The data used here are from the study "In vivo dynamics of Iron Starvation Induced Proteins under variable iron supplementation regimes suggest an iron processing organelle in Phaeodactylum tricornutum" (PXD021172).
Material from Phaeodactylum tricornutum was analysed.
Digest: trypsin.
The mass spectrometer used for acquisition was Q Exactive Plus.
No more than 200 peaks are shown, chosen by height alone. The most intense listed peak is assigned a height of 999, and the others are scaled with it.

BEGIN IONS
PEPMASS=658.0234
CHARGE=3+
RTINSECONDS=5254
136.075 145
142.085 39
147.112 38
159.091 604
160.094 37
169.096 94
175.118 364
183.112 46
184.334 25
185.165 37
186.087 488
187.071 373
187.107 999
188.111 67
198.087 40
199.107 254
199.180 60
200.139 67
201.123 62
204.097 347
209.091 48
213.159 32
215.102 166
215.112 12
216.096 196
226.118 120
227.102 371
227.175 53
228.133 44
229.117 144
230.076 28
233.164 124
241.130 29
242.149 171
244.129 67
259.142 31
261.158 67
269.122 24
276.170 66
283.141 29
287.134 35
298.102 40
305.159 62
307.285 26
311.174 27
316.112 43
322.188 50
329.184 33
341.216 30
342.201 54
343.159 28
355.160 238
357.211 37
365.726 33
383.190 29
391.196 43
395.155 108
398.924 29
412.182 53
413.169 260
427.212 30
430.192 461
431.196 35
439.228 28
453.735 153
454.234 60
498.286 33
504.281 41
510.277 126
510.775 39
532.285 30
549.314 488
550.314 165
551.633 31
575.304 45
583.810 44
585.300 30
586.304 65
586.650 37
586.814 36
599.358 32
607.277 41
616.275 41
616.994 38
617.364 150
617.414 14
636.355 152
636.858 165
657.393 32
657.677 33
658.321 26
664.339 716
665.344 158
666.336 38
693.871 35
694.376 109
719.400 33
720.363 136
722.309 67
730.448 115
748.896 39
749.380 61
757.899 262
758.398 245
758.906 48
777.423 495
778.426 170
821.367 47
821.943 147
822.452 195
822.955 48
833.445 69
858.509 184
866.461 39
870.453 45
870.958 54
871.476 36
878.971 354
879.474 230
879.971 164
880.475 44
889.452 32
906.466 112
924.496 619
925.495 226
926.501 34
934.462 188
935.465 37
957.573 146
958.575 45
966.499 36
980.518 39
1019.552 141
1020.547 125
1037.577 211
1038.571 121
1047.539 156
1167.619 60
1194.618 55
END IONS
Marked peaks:
- 159.09: W immonium
- 160.09: W immonium iso1
- 186.09: y2-H2O
- 187.07: y2-NH3
- 204.10: y2
- 244.13: b4-NH3²⁺
- 259.14: b2-NH3
- 269.12: internal NTA-H2O
- 276.17: b2
- 287.13: internal NTA
- 316.11: y3-NH3
- 329.18: internal LNT
- 341.22: internal LQV
- 342.20: internal DLL
- 355.16: internal PEQ
- 357.21: b6-NH3²⁺
- 365.73: b6²⁺
- 391.20: b3
- 412.18: y4-H2O
- 413.17: y4-NH3
- 430.19: y4
- 431.20: y4 iso1
- 504.28: b4
- 599.36: b5-H2O
- 616.28: y5
- 617.36: b5
- 730.45: b6
- 858.51: b7
- 957.57: b8
- 958.58: b8 iso1
Proposed sequence: FKDLLLQVLNTAWPEQG
Probability: 99%
Mods: none
Theoretical neutral mass: 1971.0466 Da
Precursor mass error: +0.9 ppm
Intensity explained: 25%
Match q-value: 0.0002
Protein: Annexin (PTTT1_LOCUS43876, A0A8J9TVY7)
Location: 317-333
Protein's organism: Phaeodactylum tricornutum
Measured neutral mass: 1971.048 Da
Stretches of unproven order: F1-K2, L9-A12, P14-E15, Q16-G17